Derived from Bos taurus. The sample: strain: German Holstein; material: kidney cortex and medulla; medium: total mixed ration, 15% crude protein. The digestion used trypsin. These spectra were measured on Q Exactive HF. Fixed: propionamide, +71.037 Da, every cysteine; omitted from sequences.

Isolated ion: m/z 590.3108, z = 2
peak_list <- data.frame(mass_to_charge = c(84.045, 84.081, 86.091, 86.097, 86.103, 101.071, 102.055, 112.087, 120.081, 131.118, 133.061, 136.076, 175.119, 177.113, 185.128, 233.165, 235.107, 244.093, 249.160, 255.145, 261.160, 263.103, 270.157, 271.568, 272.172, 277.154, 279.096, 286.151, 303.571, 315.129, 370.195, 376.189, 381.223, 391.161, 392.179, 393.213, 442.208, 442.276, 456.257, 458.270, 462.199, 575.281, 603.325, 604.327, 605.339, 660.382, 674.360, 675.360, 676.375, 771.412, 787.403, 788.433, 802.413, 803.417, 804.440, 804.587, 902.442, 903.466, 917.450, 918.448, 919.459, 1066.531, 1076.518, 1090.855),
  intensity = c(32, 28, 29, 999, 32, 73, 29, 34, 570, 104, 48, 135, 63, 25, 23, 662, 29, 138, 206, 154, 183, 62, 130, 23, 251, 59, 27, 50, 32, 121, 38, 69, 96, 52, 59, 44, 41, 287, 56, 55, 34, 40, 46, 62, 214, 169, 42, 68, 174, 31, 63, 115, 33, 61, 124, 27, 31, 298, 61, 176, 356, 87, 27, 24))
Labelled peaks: none
Peptide matches: no confident match
Precursor neutral mass: 1178.607 Da